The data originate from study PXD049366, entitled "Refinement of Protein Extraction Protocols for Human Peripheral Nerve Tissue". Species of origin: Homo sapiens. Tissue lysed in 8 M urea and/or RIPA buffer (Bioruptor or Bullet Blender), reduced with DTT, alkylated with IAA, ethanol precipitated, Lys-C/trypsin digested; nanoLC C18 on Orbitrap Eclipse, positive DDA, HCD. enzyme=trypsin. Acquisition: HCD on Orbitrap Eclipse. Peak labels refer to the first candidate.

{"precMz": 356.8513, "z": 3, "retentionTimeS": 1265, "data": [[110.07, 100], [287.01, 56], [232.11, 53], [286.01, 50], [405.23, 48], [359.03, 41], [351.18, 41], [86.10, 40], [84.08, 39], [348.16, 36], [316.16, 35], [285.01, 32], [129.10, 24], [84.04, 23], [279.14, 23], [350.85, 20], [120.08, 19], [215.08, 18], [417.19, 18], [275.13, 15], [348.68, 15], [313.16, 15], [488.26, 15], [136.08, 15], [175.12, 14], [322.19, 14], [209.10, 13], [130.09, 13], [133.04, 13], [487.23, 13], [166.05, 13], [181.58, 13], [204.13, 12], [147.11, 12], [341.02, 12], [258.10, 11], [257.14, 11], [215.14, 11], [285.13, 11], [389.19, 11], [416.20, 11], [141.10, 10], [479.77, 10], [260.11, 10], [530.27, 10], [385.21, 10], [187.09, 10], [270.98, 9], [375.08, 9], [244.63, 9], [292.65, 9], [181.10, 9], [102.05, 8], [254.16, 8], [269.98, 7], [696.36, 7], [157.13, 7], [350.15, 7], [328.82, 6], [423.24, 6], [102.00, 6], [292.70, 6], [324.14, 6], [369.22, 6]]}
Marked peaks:
| m/z | ion |
|---|---|
| 147.11 | y1 +K |
| 204.13 | y2 +G |
| 488.26 | y4 +HF |
| 244.63 | y4²⁺ |
| 313.16 | y5²⁺ +H |
| 696.36 | y6 +A |
| 348.68 | y6²⁺ |
| 405.23 | y7²⁺ +L |
| 260.11 | b2 +C(cam)V |
| 129.10 | y1-H2O |
| 130.09 | y1-NH3 |
| 133.04 | a1 |
| 232.11 | a2 |
| 350.85 | precursor-H2O³⁺ |
| 351.18 | precursor-NH3³⁺ |
| 322.19 | internal-LAH |
| 84.08 | Imm-K-NH3 |
| 86.10 | Imm-L/I |
| 110.07 | Imm-H |
| 120.08 | Imm-F |
Call: C(cam)VLAHHFGK
Reliability: 99%
PTMs: carbamidomethylation on C1
Molecular formula: C48H73N15O11S
Mass error: -1.3 ppm
Share of listed intensity explained: 44%
Bonds covered: 6 of 8
Source protein: Hemoglobin subunit beta (HBB, P68871)
Residues: 113-121
Species: Homo sapiens
Precursor neutral mass: 1067.532 Da
Peptide ends: one end was not made by the enzyme